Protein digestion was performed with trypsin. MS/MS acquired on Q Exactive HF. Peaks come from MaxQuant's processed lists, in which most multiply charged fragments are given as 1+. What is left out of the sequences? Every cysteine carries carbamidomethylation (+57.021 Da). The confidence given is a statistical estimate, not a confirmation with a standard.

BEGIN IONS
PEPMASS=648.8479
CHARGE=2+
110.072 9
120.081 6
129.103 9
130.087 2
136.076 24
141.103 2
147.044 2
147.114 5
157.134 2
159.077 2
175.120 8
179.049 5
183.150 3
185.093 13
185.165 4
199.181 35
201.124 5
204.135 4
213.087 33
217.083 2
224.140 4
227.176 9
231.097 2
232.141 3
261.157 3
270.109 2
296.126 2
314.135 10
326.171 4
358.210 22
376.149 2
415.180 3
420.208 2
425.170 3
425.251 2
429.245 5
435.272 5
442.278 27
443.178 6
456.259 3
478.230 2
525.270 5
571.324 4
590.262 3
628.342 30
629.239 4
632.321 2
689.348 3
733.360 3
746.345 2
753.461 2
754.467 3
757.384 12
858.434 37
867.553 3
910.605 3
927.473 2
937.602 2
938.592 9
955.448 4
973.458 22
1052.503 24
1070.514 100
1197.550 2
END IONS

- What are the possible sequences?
    IIPDTEGEPLGR, 99%

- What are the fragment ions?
  y1 at 175.120, y2 at 232.141, y4 at 442.278, y5 at 571.324, y6 at 628.342, y7 at 757.384, y8 at 858.434, y9 at 973.458, y10 at 1070.514, b2 at 227.176, y4-NH3 at 425.251, y9-H2O at 955.448, y9-H2O²⁺ at 478.230, y10-H2O at 1052.503, a2 at 199.181, int PD-CO at 185.093, int PD at 213.087, int DT at 217.083, int TE at 231.097, int PDT-H2O at 296.126, int PDT at 314.135, int IPD at 326.171, int PDTE at 443.178, int PDTEGE at 629.239